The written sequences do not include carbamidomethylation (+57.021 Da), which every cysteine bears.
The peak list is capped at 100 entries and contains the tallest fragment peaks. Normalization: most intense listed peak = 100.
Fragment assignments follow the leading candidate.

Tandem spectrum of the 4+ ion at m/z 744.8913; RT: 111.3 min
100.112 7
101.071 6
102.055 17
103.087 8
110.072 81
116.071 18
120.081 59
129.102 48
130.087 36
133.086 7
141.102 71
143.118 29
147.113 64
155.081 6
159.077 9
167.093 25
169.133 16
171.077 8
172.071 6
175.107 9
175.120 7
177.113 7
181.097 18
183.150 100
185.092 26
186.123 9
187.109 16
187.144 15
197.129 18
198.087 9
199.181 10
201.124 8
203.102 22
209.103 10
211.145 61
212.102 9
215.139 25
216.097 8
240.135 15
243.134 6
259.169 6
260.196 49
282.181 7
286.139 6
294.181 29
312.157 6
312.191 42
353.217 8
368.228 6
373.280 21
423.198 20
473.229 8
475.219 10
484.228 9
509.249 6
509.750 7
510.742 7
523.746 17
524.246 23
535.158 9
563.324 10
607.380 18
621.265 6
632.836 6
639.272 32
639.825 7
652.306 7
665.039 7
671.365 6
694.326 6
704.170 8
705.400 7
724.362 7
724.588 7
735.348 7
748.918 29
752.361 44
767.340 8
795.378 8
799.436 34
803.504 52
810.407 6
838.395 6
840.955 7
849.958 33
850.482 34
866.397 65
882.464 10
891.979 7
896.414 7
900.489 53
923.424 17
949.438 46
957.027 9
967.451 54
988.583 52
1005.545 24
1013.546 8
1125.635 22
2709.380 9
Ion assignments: 147.113 = y(1)+ | 260.196 = y(2)+ | 373.280 = y(3)+ | 187.144 = y(3)++ | 607.380 = y(5)+ | 803.504 = y(7)+ | 988.583 = y(9)+ | 1125.635 = y(10)+ | 563.324 = y(10)++ | 705.400 = y(13)++ | 748.918 = y(14)++ | 799.436 = y(15)++ | 849.958 = y(16)++ | 900.489 = y(17)++ | 957.027 = y(18)++ | 1005.545 = y(19)++ | 286.139 = b(3)+ | 423.198 = b(4)+ | 212.102 = b(4)++ | 524.246 = b(5)+ | 639.272 = b(6)+ | 752.361 = b(7)+ | 866.397 = b(8)+ | 967.451 = b(9)+ | 484.228 = b(9)++ | 639.825 = b(12)++ | 129.102 = y(1)-H2O+ | 130.087 = y(1)-NH3+ | 840.955 = y(16)-H2O++ | 891.979 = y(17)-NH3++ | 621.265 = b(6)-H2O+ | 949.438 = b(9)-H2O+ | 475.219 = b(9)-H2O++ | 523.746 = b(10)-H2O++ | 187.109 = a(2)+ | 724.362 = a(7)+ | 169.133 = int PV-CO | 172.071 = int GN | 175.107 = int TT-CO | 183.150 = int PL-CO | 185.092 = int TT-H2O | 197.129 = int PV | 198.087 = int NT-H2O | 203.102 = int TT | 209.103 = int AH | 211.145 = int PL | 215.139 = int LT | 216.097 = int NT | 294.181 = int TPL-H2O | 312.191 = int TPL | 101.071 = imm. Q | 110.072 = imm. H | 120.081 = imm. F
Call: VDAHTDINTPLTTTSGNLHGQPVSFLLK
Est. probability: 99%
Could also be: none close
Mass error: +0.3 ppm; Share of listed intensity explained: 74%; Bonds covered: 20 of 27; Organism: Homo sapiens; Neutral mass: 2975.536 Da; Residues the ladder does not order: V1-A3, G16-L18, G20-Q21, P22-V23, S24-F25

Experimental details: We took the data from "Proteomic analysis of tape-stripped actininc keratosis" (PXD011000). Sampled organism(s): Homo sapiens. Experimental condition: material: skin stratum corneum (tape strip); clinical group: normal skin. Cleavage enzyme: trypsin. Spectra were acquired by HCD fragmentation; the instrument was Q Exactive.